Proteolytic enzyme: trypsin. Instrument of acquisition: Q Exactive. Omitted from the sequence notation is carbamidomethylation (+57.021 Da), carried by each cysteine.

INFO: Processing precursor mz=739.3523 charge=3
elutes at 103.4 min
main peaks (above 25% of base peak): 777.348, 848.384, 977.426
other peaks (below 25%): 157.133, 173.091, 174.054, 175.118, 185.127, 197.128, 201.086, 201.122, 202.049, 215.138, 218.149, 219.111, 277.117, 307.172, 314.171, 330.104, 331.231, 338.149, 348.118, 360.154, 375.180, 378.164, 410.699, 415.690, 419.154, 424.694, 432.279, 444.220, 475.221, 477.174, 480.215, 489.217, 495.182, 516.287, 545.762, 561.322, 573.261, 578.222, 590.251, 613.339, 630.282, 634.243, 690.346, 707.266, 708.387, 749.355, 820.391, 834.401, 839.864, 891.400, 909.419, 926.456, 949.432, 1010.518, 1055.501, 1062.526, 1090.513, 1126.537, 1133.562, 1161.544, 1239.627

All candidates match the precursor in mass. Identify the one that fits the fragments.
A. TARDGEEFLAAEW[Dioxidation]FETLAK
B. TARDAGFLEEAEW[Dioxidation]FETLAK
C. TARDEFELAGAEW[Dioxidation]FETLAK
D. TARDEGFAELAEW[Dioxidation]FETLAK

Candidate D.

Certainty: 90%
Peak assignments: {"b9": 977.426, "b8": 848.384, "b7": 777.348, "AE internal": 201.086, "y4": 432.279, "a9": 949.432, "y9": 1126.537, "y2": 218.149, "y8": 1055.501, "y6": 708.387, "a8": 820.391, "y7": 926.456, "b2": 173.091, "a7": 749.355, "b10": 1090.513, "y5": 561.322, "y3": 331.231, "AEW[Dioxidation] internal": 419.154, "b6": 630.282, "b9²⁺": 489.217, "b5": 573.261, "TL internal": 215.138, "FE internal": 277.117, "EW[Dioxidation]-H2O internal": 330.104, "FET-H2O internal": 360.154, "b11": 1161.544, "LA internal": 185.127, "LA-CO internal": 157.133, "EW[Dioxidation] internal": 348.118, "EW[Dioxidation]F internal": 495.182, "FET internal": 378.164, "b8-H2O²⁺": 415.690, "AEL internal": 314.171, "b8²⁺": 424.694, "TL-H2O internal": 197.128, "b4": 444.220, "EW[Dioxidation]F-H2O internal": 477.174, "FA internal": 219.111, "b10²⁺": 545.762, "b9-H2O²⁺": 480.215, "y10": 1239.627, "y2-NH3": 201.122}